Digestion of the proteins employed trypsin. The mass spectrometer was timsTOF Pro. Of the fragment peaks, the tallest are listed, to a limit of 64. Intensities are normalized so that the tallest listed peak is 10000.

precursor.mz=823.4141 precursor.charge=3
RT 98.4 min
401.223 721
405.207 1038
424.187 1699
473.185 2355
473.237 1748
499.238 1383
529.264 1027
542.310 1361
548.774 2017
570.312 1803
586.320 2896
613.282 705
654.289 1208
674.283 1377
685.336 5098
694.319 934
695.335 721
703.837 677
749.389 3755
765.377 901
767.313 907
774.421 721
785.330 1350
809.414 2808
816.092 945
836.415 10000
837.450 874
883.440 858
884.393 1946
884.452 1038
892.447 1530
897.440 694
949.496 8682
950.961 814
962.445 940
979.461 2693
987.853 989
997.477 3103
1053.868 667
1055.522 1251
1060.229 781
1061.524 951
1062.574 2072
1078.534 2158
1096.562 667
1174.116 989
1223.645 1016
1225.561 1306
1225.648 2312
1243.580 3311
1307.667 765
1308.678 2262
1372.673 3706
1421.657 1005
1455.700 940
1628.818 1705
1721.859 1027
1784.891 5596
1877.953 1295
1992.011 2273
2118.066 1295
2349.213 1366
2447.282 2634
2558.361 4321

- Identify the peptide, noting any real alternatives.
  LVEDLDPNTVM(+15.99)YLISYIYYK
Probability: 99%

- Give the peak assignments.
    424.19 internal-M(+15.99)YL
  473.19 internal-EDLD
  473.24 y3
  570.31 b5
  586.32 y4
  685.34 b6
  749.39 y5
  836.42 y6
  883.44 y14-H2O 2+
  892.45 y14 2+
  949.50 y7
  979.46 b9-H2O
  997.48 b9
  1062.57 y8
  1078.53 b10-H2O
  1225.56 b11-H2O
  1225.65 y9
  1243.58 b11
  1308.68 y10-CH4SO
  1372.67 y10

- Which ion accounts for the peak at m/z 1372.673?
  The peak at m/z 1372.673 belongs to y10, i.e. the last 10 residues (MYLISYIYYK), charge 1+.